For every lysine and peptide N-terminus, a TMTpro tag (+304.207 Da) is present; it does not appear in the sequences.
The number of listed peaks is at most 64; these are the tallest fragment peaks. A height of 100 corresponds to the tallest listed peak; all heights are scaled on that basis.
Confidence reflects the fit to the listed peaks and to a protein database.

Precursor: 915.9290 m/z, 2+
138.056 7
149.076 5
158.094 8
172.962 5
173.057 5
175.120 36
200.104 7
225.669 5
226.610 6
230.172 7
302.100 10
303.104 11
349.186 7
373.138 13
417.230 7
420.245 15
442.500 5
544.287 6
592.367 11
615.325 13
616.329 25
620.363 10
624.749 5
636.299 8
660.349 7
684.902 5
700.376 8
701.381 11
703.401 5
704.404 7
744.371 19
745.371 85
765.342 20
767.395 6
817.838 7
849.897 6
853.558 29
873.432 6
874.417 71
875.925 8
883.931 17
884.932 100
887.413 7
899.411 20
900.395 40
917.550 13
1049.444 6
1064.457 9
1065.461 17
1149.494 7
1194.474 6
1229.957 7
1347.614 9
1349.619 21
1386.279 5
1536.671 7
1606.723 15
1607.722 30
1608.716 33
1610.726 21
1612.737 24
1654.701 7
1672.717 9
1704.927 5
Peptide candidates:
1) DSLM[Oxidation]PSDEASESSR	high, 90%
Elemental formula: C66[13C]7H120N18[15N]2O32S
Calculated mass: 1829.8274 Da
Error: +8.8 ppm
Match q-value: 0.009
Protein: Voltage-dependent L-type calcium channel subunit beta-3 (Cacnb3, P54285)
Location: 398-411
Order not shown by the fragments: S2-L3, P5-D7, A9-E11
Matched peaks: 158.094 y1-NH3, 175.120 y1, 349.186 y3, 420.245 b1, 592.367 a3, 620.363 b3, 636.299 y6, 703.401 b4-CH4SO, 765.342 y7, 767.395 b4, 883.931 p-CH4SO^2+, 1064.457 y10, 1194.474 y11-NH3, 1347.614 y13-CH4SO

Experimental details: Organism(s): Mus musculus. Sample conditions: run type: fraction series; material: neocortex; fraction: basic pH fraction 20. The protease used was trypsin. The instrument in this experiment was Orbitrap Exploris 480; ions were fragmented by HCD.